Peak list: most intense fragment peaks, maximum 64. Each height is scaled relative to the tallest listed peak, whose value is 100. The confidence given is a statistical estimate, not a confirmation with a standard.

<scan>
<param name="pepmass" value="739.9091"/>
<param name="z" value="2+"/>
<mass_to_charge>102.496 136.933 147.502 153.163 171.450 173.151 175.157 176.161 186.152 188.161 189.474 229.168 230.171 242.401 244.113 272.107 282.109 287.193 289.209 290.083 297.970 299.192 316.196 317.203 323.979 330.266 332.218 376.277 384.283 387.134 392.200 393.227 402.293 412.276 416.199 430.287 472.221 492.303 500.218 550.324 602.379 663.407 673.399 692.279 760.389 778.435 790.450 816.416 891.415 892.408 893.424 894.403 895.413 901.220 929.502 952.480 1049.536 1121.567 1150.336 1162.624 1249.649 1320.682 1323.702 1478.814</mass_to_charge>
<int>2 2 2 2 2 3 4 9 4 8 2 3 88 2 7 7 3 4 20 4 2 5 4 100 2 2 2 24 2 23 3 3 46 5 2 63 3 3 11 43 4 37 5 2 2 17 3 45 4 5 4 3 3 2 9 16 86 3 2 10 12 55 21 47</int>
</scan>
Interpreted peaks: 317.203 b1, 230.171 whole tag, 1049.536 y6, 430.287 b2, 1478.814 parent, 402.293 a2, 816.416 b5, 550.324 y2, 663.407 y3, 376.277 y1, 387.134 internal PC(pam)D, 289.209 a1, 778.435 y4, 952.480 y5, 500.218 internal LPC(pam)D, 1162.624 y7, 929.502 b6, 244.113 internal PC(pam)-CO, 272.107 internal PC(pam), 412.276 b2-H2O, 290.083 internal C(pam)D
First choice: (tmt)-SLPC(pam)DIC(pam)K(tmt)
Confidence: very strong
Modifications: a TMT 6/10/11-plex tag on the N-terminus, propionamide on C4, propionamide on C7 and a TMT 6/10/11-plex tag on K8
Formula: C58[13C]8H113N13[15N]2O18S2
Monoisotopic mass: 1477.8039 Da
Matched intensity: 76%
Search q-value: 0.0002
From protein: Prosaposin (Psap, Q61207)
Position in protein: 60-67
Organism: Mus musculus
Order not shown by the fragments: none

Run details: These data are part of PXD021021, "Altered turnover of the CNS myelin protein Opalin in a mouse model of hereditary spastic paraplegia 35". The sample analysed here came from Mus musculus. Recorded for this sample: material: brain myelin; mixed conditions: wild type and FA2H knockout at 6, 13 and 17 months. Digestion of the proteins employed trypsin. The instrument in this experiment was LTQ Orbitrap Velos. Fragment peaks have been charge-reduced to 1+ wherever their charge could be determined.